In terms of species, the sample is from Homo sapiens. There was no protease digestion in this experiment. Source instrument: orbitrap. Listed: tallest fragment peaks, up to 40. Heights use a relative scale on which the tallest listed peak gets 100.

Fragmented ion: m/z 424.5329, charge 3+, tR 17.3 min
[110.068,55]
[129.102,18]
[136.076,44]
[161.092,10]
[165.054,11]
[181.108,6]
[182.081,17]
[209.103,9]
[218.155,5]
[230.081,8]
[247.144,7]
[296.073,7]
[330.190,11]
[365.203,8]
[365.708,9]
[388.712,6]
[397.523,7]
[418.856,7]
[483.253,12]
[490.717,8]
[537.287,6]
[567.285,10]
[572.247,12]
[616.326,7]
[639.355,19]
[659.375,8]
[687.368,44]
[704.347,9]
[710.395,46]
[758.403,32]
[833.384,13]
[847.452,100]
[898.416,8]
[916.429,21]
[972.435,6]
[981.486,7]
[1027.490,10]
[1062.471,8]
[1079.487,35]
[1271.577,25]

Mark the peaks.
182.081 y1 +Y, 567.285 y4 +RQT, 704.347 y5 +H, 833.384 y6 +E, 490.717 y7++ +M(+15.99), 572.247 y8++ +Y, 916.429 y7-CH4SO, 1079.487 y8-CH4SO, 972.435 b7-NH3, 418.856 prec-NH3+++, 1271.577 prec, 136.076 Y immonium

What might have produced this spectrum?
KYM(+15.99)EHRQTY
P(correct): 99%
Could also be: nothing close

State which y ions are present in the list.
y1, y4, y5, y6, y7 and y8.

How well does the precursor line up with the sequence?
The calculated m/z is 424.5328, so the error is +0.3 ppm.

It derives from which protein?
Histone acetyltransferase KAT7 (KAT7, O95251), residues 282 to 290.

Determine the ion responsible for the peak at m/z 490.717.
The m/z 490.717 peak is y7++, meaning the last 7 residues (MEHRQTY), charge 2+.